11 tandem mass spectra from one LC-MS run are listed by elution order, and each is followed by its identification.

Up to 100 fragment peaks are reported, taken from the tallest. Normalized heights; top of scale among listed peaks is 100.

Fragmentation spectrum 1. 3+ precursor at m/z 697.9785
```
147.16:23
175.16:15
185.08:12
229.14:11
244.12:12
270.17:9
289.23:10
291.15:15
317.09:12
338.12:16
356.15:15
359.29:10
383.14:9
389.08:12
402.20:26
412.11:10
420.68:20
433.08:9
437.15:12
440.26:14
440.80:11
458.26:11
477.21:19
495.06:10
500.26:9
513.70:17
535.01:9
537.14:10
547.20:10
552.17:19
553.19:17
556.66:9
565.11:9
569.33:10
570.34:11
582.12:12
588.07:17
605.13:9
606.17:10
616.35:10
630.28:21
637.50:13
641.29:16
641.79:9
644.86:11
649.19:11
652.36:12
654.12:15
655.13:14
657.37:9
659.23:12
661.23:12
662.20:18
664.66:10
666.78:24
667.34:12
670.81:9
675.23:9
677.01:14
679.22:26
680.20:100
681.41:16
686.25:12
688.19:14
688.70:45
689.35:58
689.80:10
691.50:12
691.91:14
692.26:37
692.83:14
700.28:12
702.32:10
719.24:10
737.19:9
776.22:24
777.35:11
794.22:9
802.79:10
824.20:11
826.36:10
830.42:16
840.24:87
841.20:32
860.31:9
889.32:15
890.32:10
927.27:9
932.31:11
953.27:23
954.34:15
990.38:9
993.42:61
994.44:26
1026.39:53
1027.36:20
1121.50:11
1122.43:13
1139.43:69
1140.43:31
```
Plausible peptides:
1. ELHQFAQDGLIC[Carbamidomethyl]QDM[Oxidation]DR [near certain]
Observed mass: 2090.914 Da; Residues whose order the peaks leave open: E1-F5, A6-G9, M15-D16
Peak annotations: 175.16 = y1; 437.15 = y3; 513.70 = b9^2+; 552.17 = y4; 570.34 = b10^2+; 662.20 = y5-H2O; 680.20 = y5; 692.26 = p-H2O^3+; 719.24 = y12^2+; 840.24 = y6; 841.20 = y6 13C; 953.27 = y7; 954.34 = y7 13C; 1026.39 = b9; 1027.36 = b9 13C; 1121.50 = b10-H2O; 1139.43 = b10; 1140.43 = b10 13C

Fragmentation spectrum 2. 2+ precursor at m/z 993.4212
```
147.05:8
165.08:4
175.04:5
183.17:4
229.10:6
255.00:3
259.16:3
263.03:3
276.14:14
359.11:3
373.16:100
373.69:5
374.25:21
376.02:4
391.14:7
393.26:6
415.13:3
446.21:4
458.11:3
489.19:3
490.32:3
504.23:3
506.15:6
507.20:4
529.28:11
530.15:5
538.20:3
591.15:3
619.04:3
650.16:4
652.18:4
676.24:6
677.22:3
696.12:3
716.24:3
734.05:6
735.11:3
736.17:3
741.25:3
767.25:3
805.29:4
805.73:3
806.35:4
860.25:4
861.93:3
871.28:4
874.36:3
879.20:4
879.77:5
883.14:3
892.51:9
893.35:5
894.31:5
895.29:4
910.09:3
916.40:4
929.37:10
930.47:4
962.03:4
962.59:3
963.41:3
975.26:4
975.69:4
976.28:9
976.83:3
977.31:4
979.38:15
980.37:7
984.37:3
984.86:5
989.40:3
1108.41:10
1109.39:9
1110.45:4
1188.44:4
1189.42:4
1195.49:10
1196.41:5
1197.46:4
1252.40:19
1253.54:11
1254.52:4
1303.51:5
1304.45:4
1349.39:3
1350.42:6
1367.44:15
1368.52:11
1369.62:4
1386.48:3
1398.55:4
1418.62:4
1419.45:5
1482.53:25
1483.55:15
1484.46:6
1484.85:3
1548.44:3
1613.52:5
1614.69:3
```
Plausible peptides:
1. LDFQDDGSESSEM[Oxidation]GVPTR [near certain]
Observed mass: 1984.828 Da; Residues whose order the peaks leave open: L1-D2, G14-V15
Peak annotations: 175.04 = y1; 229.10 = b2; 259.16 = y2-NH3; 276.14 = y2; 373.16 = y3; 504.23 = b4; 529.28 = y5; 530.15 = y5 13C; 591.15 = a5; 676.24 = y6; 677.22 = y6 13C; 716.24 = b6-H2O; 805.29 = y7; 805.73 = y15^2+; 860.25 = b8-H2O; 874.36 = y8-H2O; 892.51 = y8; 893.35 = y8 13C; 979.38 = y9; 980.37 = y9 13C; 984.37 = p-H2O^2+; 989.40 = b9-H2O; 1108.41 = y10; 1109.39 = y10 13C; 1195.49 = y11; 1196.41 = y11 13C; 1252.40 = y12; 1253.54 = y12 13C; 1367.44 = y13; 1368.52 = y13 13C; 1482.53 = y14; 1483.55 = y14 13C; 1613.52 = b15; 1614.69 = b15 13C

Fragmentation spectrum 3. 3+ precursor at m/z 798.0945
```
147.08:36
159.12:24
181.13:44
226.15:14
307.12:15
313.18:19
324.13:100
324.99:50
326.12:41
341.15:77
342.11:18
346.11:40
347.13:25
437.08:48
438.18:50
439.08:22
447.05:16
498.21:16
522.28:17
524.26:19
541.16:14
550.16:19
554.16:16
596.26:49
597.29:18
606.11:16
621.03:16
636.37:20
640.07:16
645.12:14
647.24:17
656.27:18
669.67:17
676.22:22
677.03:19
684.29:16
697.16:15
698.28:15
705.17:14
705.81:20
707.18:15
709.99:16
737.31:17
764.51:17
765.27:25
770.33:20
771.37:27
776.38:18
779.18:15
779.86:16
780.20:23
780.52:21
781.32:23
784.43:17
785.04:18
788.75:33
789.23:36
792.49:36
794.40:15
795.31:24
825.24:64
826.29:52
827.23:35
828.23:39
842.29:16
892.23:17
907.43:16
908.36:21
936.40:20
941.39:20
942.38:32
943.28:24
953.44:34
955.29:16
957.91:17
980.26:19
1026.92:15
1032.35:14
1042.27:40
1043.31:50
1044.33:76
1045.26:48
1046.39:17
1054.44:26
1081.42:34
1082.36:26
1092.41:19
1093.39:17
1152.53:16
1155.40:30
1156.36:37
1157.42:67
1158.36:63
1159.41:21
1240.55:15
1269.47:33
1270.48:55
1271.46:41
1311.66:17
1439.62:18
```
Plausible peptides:
1. SPKPLLTGLM[Oxidation]WAQQGATPGTPPK [near certain]
Observed mass: 2391.262 Da; Residues whose order the peaks leave open: S1-K3, P4-L6, G15-A16, P18-T20
Peak annotations: 147.08 = y1; 159.12 = Imm-W; 226.15 = y2-H2O; 313.18 = b3; 341.15 = y3; 541.16 = y11^2+; 596.26 = y6; 597.29 = y6 13C; 621.03 = b11^2+; 636.37 = b6; 656.27 = b12^2+; 669.67 = y13^2+; 697.16 = y7; 737.31 = b7; 776.38 = b8-H2O; 784.43 = b14^2+; 794.40 = b8; 825.24 = y9; 828.23 = y16^2+; 907.43 = b9; 936.40 = y10-NH3; 953.44 = y10; 1026.92 = b20^2+; 1054.44 = b10; 1081.42 = y11; 1082.36 = y11 13C; 1152.53 = y12; 1240.55 = b11; 1311.66 = b12; 1439.62 = b13

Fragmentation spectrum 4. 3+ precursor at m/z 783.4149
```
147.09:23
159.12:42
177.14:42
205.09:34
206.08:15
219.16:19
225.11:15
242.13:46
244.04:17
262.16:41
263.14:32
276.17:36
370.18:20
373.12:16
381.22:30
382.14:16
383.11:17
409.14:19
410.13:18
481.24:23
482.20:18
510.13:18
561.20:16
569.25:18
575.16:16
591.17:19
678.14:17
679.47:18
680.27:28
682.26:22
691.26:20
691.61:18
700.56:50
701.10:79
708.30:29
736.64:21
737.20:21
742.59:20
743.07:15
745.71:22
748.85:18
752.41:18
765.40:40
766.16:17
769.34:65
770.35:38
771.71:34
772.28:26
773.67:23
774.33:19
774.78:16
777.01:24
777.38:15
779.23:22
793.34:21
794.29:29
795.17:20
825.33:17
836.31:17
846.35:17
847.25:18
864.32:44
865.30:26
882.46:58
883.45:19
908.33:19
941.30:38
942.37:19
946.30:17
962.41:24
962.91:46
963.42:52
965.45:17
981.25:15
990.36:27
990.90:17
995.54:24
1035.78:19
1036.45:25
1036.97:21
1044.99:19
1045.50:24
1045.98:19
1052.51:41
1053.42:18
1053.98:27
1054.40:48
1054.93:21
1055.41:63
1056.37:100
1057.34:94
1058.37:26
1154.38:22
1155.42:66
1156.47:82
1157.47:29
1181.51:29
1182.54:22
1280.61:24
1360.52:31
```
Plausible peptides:
1. LQQYM[Oxidation]VTTDEQLISLTHAIK [near certain]
Observed mass: 2347.223 Da; Residues whose order the peaks leave open: L1-Q2, T7-Q11, H17-I19
Peak annotations: 147.09 = y1; 225.11 = b2-NH3; 242.13 = b2; 370.18 = b3; 569.25 = y5; 680.27 = b5; 682.26 = y6; 752.41 = y7-NH3; 769.34 = y7; 770.35 = y7 13C; 779.23 = b6; 882.46 = y8; 883.45 = y8 13C; 908.33 = y16^2+; 941.30 = b16^2+; 963.42 = b8-H2O; 995.54 = y9; 1044.99 = b18^2+ or y18-H2O^2+; 1054.40 = y18^2+

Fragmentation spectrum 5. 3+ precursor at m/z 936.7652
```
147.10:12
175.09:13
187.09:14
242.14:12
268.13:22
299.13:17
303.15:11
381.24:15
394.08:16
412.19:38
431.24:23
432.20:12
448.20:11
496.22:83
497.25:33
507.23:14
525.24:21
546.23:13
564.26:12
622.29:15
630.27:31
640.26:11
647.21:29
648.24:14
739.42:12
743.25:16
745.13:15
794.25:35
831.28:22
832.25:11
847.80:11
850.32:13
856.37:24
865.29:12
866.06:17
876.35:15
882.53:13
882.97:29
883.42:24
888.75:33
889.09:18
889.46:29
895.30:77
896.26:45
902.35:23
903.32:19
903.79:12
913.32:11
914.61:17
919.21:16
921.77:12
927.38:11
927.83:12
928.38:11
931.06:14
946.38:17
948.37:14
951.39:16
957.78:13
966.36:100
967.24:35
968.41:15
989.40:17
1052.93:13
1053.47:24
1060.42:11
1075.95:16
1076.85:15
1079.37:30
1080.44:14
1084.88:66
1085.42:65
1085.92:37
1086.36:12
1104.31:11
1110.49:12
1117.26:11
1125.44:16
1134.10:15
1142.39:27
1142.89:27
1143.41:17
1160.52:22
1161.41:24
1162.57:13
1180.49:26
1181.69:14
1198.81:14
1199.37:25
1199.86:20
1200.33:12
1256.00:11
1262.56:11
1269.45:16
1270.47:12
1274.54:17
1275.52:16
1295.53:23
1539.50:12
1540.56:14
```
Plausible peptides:
1. GSPGLLDPC[Carbamidomethyl]EKDPFDTLATM[Oxidation]TDQQR [near certain]
Observed mass: 2807.274 Da; Residues whose order the peaks leave open: G1-S2, P8-D12, P13-F14
Peak annotations: 175.09 = y1; 242.14 = b3; 299.13 = b4; 303.15 = y2; 394.08 = b5-H2O; 412.19 = b5; 431.24 = y3; 448.20 = y7^2+; 507.23 = b6-H2O; 525.24 = b6; 546.23 = y4; 640.26 = b7; 647.21 = y5; 648.24 = y5 13C; 794.25 = y6; 856.37 = b16-H2O^2+ or y22^3+; 865.29 = b16^2+; 888.75 = y23^3+; 895.30 = y7; 896.26 = y7 13C; 921.77 = b17^2+; 948.37 = y8-H2O or b18-H2O^2+; 966.36 = y8; 967.24 = y8 13C; 1079.37 = y9; 1080.44 = y9 13C; 1084.88 = y18^2+; 1142.89 = y19^2+; 1180.49 = y10; 1256.00 = y21^2+; 1269.45 = b12; 1270.47 = b12 13C; 1295.53 = y11

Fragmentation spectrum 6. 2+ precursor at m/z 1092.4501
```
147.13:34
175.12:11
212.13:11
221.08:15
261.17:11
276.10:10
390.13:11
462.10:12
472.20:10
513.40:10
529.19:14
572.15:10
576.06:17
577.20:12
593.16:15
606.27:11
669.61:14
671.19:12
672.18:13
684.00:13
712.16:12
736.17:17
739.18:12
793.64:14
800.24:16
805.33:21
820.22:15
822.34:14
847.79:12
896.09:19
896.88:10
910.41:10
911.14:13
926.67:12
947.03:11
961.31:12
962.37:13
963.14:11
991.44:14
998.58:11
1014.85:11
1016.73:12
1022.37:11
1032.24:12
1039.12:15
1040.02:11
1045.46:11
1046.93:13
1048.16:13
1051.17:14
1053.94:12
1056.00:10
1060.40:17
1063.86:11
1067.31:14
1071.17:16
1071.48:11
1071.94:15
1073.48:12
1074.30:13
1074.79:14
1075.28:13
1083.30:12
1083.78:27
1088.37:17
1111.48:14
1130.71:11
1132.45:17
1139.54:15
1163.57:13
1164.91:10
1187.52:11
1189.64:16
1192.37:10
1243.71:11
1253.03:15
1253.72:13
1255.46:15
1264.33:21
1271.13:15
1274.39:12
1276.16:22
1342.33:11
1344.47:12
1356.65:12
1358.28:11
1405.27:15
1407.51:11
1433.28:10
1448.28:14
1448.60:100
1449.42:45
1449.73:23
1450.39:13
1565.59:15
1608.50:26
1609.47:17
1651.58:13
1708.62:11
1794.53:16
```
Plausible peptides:
1. M[Oxidation]QNWC[Carbamidomethyl]PSWSDDEIIC[Carbamidomethyl]AR [very likely]
Observed mass: 2182.886 Da; Residues whose order the peaks leave open: M1-Q2, P6-S7, W8-S9, D10-A16
Peak annotations: 175.12 = y1; 276.10 = b2; 390.13 = b3; 576.06 = b4; 736.17 = b5; 991.44 = y8; 1083.30 = p-H2O^2+; 1264.33 = y10; 1405.27 = b11-H2O; 1448.60 = y12; 1449.42 = y12 13C; 1608.50 = y13; 1609.47 = y13 13C; 1794.53 = y14

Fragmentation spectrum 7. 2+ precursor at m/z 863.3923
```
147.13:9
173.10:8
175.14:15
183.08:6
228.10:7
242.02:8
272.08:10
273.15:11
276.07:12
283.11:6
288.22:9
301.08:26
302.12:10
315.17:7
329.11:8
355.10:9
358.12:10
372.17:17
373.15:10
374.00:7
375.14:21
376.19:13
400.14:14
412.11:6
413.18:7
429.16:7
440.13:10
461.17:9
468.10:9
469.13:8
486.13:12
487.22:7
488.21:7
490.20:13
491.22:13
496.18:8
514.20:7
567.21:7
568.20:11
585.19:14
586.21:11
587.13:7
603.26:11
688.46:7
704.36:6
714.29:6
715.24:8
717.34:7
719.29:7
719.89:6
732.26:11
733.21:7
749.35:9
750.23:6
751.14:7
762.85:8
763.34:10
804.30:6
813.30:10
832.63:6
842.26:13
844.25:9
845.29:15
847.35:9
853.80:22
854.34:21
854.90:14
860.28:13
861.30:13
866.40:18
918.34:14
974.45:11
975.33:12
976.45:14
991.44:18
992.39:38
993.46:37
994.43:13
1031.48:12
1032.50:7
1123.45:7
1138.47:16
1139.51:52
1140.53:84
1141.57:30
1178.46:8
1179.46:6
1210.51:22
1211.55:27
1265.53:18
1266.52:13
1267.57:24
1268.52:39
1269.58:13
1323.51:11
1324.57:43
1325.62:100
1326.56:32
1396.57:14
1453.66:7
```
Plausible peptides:
1. DC[Carbamidomethyl]GQSFLDDTVIAER [very likely]
Observed mass: 1724.770 Da; Residues whose order the peaks leave open: D1-C2, G3-Q4, V11-I12, A13-E14
Peak annotations: 175.14 = y1; 276.07 = b2; 315.17 = b3-H2O; 358.12 = y3-NH3; 375.14 = y3; 461.17 = b4; 688.46 = y6; 854.34 = p-H2O^2+; 918.34 = y8; 1031.48 = y9; 1032.50 = y9 13C; 1139.51 = b10; 1178.46 = y10; 1179.46 = y10 13C; 1265.53 = y11; 1266.52 = y11 13C

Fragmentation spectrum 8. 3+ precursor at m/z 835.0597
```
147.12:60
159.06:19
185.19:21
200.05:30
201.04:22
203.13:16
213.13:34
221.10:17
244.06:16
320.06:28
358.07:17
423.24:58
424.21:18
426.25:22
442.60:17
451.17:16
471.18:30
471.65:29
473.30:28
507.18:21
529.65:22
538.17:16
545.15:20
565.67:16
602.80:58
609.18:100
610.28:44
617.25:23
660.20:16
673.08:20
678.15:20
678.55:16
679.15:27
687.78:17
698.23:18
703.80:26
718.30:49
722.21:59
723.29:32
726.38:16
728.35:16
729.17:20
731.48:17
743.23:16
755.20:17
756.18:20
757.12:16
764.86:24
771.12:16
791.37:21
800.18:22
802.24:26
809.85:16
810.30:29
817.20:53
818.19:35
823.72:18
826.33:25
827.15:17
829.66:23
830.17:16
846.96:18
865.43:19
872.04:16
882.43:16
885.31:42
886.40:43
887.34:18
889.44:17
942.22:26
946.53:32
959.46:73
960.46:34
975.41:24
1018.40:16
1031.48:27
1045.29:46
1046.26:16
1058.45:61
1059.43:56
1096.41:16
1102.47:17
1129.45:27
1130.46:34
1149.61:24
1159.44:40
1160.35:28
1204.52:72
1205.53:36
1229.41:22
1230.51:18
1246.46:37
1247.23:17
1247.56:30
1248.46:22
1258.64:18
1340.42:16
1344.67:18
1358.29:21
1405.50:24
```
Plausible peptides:
1. LPFLDSQTGVAQSNC[Carbamidomethyl]YIWM[Oxidation]EK [near certain]
Observed mass: 2502.157 Da; Residues whose order the peaks leave open: L1-F3, D5-V10, M19-E20
Peak annotations: 147.12 = y1; 159.06 = Imm-W; 358.07 = b3; 423.24 = y3; 424.21 = y3 13C; 471.18 = b4; 529.65 = b10^2+; 609.18 = y4; 610.28 = y4 13C; 687.78 = y10^2+; 722.21 = y5; 810.30 = b15^2+; 882.43 = b16-H2O^2+; 885.31 = y6; 959.46 = b9 or y16^2+; 1045.29 = y7; 1046.26 = y7 13C; 1058.45 = b10; 1129.45 = b11; 1159.44 = y8; 1160.35 = y8 13C; 1229.41 = y9-NH3; 1230.51 = y9-NH3 13C; 1246.46 = y9; 1344.67 = b13

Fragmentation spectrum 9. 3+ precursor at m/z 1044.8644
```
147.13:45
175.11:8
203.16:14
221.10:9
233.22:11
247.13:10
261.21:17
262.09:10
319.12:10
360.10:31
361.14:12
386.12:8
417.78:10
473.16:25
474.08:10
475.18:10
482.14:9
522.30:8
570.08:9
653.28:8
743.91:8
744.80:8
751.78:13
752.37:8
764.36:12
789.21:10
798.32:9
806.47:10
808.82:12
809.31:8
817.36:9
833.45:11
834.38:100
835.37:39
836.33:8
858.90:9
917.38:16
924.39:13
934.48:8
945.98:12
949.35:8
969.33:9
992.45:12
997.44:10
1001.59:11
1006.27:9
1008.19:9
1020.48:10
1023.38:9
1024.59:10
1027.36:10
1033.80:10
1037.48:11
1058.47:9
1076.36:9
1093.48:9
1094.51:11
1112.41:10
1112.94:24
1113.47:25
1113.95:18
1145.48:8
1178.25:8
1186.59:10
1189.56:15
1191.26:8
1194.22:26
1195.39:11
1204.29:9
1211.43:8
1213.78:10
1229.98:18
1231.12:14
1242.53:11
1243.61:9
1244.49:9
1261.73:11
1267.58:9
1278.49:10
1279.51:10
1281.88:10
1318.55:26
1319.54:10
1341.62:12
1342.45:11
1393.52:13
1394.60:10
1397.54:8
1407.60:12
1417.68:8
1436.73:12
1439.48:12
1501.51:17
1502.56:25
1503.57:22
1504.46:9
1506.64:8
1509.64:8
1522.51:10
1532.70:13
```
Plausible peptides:
1. IFPKPNLNITEEITEDSDEIPSQFISR [near certain]
Observed mass: 3131.571 Da; Residues whose order the peaks leave open: I1-F2, P3-N8, T10-E11, E12-I13, S17-D18, P21-Q23, F24-S26
Peak annotations: 175.11 = y1; 261.21 = b2; 522.30 = y4; 817.36 = y7-NH3; 834.38 = y7; 835.37 = y7 13C; 924.39 = b8; 1037.48 = b9; 1058.47 = y9-H2O; 1076.36 = y9; 1093.48 = b19^2+; 1267.58 = b11; 1278.49 = y11; 1393.52 = y12; 1394.60 = y12 13C; 1509.64 = b13; 1522.51 = y13

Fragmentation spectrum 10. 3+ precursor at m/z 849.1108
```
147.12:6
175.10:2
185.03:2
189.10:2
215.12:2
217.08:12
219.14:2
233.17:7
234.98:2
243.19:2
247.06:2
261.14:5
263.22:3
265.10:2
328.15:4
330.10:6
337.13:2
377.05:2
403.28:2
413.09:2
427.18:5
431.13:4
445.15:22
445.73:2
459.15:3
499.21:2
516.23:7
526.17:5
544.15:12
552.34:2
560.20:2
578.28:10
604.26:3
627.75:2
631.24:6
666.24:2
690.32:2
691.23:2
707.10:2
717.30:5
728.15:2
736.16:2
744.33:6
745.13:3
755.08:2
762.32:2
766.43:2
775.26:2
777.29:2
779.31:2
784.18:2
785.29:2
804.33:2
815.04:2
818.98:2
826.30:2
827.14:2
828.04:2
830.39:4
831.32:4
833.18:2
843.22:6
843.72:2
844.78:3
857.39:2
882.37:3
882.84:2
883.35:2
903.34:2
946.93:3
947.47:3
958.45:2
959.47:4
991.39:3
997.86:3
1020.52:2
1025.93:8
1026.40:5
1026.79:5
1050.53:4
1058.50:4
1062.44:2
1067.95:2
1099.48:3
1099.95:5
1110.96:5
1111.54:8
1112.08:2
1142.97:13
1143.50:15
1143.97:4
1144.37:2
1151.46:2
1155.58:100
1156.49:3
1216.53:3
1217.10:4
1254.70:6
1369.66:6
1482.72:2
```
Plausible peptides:
1. IFSM[Oxidation]GTELTRPFEYLLATGNLR [near certain]
Observed mass: 2544.311 Da; Residues whose order the peaks leave open: G5-T6, L8-T9, R10-E13, G19-R22
Peak annotations: 233.17 = a2; 261.14 = b2; 330.10 = b3-H2O; 459.15 = y4; 560.20 = y5; 631.24 = y6; 744.33 = y7; 775.26 = y13^2+; 844.78 = b14^2+; 882.37 = y15^2+; 946.93 = y16^2+; 1020.52 = y9; 1025.93 = y18^2+; 1099.48 = y19^2+; 1143.50 = y20^2+; 1216.53 = y21^2+

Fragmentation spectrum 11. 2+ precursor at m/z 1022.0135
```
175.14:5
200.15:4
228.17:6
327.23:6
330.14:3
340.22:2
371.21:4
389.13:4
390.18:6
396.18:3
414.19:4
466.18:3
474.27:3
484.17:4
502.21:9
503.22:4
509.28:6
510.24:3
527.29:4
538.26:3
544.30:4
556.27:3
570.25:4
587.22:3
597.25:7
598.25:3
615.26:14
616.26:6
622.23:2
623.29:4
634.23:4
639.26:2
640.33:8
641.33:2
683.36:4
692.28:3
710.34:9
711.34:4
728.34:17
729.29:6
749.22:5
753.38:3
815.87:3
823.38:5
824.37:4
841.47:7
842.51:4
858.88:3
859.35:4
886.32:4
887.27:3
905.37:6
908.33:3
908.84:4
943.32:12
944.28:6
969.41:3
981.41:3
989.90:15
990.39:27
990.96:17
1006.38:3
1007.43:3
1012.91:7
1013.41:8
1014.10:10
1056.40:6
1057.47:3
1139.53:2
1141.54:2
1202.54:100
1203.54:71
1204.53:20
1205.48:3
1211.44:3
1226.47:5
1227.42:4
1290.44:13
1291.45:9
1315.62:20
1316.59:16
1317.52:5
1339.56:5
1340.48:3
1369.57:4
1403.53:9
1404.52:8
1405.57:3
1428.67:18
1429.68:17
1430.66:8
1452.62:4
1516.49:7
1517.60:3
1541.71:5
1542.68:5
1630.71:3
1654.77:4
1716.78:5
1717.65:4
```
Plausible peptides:
1. NLVSLLLSM[Oxidation]LGHDEDNTR [near certain]
Observed mass: 2042.012 Da; Residues whose order the peaks leave open: N1-L2, S8-M9, E14-D15, N16-T17
Peak annotations: 175.14 = y1; 200.15 = a2; 228.17 = b2; 327.23 = b3; 390.18 = y3; 396.18 = b4-H2O; 414.19 = b4; 509.28 = b5-H2O; 527.29 = b5; 623.29 = b6-NH3; 634.23 = y5; 640.33 = b6; 641.33 = b6 13C; 749.22 = y6; 753.38 = b7; 823.38 = b8-NH3; 858.88 = y15^2+; 886.32 = y7; 943.32 = y8; 944.28 = y8 13C; 969.41 = b9-H2O; 1012.91 = p-H2O^2+; 1056.40 = y9; 1057.47 = y9 13C; 1139.53 = b11-H2O; 1290.44 = y11; 1291.45 = y11 13C; 1403.53 = y12; 1404.52 = y12 13C; 1716.78 = y15; 1717.65 = y15 13C

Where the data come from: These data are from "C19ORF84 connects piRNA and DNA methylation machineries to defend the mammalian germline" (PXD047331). The sample derives from Mus musculus. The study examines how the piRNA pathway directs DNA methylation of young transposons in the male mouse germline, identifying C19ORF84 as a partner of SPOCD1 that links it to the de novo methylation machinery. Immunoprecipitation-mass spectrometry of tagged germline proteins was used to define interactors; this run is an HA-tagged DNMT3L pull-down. The proteins underwent trypsin digestion. Acquisition: HCD on Orbitrap Fusion Lumos. Expect fragment mass errors of up to 0.5 m/z.